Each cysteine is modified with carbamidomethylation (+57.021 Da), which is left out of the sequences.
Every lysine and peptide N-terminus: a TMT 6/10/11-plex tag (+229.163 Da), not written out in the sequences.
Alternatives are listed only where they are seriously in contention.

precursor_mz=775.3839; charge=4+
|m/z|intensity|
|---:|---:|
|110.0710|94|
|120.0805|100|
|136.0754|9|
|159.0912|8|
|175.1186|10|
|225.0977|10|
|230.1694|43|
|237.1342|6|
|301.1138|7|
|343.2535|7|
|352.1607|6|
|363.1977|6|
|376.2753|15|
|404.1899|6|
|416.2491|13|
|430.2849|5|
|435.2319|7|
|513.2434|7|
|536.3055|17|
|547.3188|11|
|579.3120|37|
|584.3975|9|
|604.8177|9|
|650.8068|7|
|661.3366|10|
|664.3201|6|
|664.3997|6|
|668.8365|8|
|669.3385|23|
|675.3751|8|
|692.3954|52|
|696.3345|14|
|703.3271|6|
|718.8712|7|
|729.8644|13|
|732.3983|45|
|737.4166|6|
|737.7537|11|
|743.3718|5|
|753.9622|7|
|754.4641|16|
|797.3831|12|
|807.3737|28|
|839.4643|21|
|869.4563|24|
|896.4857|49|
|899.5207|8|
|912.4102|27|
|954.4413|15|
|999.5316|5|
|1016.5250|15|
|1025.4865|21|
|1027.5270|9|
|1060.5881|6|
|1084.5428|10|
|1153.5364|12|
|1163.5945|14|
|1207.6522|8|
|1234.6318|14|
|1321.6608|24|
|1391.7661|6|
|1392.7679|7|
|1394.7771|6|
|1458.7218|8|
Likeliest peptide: WYLFGMGNEVDVHSAFFHGQALTSR (99%)
Mods: only the fixed ones | Elemental formula: C140[13C]4H205N36[15N]O38S | Intensity explained: 67% | Bonds covered: 18 of 24 | Source protein: Ceruloplasmin (Cp, Q61147) | Location: 282-306 | Taxon: Mus musculus | Measured neutral mass: 3097.506 Da
Explained peaks:
y1 175.1186
y3 363.1977
y5 547.3188
y6 675.3751
y7 732.3983
y8 869.4563
y8²⁺ 435.2319
y9 1016.5250
y10 1163.5945
y11 1234.6318
y12 1321.6608
y12²⁺ 661.3366
y13 1458.7218
y13²⁺ 729.8644
b1 416.2491
b2 579.3120
b3 692.3954
b4 839.4643
b5 896.4857
b6 1027.5270
b7 1084.5428
a3 664.3997
a6 999.5316
internal HS 225.0977
internal VH 237.1342
internal GNE 301.1138
internal DVH 352.1607
immonium H 110.0710
immonium F 120.0805
immonium Y 136.0754
immonium W 159.0912
cleaved tag 230.1694

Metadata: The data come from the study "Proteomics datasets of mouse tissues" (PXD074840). The sample originates from Mus musculus. Cleaved with trypsin. Data were collected with HCD fragmentation on Orbitrap Exploris 240.